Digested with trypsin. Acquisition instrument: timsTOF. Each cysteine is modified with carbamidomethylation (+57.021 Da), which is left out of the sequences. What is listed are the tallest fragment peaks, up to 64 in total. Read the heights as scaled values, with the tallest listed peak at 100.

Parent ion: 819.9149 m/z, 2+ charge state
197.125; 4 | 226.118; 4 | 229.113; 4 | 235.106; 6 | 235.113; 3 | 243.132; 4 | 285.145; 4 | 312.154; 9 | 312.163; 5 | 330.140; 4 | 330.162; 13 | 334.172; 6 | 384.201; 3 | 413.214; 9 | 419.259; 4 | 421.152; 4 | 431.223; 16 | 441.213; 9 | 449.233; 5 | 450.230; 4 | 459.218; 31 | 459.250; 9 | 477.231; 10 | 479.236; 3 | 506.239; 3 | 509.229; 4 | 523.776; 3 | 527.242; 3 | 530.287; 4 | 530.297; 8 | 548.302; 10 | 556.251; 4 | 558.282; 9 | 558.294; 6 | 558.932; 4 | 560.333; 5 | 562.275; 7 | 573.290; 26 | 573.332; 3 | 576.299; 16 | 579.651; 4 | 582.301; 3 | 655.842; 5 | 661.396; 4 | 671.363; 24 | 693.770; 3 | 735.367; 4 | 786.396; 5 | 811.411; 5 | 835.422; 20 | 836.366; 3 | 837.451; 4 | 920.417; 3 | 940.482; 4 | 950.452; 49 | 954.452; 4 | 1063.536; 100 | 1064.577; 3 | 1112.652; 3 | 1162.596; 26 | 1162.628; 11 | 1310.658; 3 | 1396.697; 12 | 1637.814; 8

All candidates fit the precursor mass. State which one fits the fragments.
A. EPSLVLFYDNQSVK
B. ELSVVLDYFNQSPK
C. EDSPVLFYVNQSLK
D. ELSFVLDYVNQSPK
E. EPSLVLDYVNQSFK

Final answer: D, ELSFVLDYVNQSPK.

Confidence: confident
Matched peaks: 235.11 = internal SF, 243.13 = b2+, 312.15 = b3-H2O+, 330.14 = internal NQS, 330.16 = b3+, 334.17 = internal SFV, 449.23 = a4+, 459.22 = b4-H2O+, 459.25 = y4+, 477.23 = b4+, 548.30 = a5+, 558.29 = b5-H2O+, 573.29 = y5+, 576.30 = b5+, 671.36 = b6-H2O+, 786.40 = b7-H2O+, 811.41 = p-NH3++, 835.42 = y7+, 950.45 = y8+, 1063.54 = y9+, 1162.60 = y10+, 1396.70 = y12+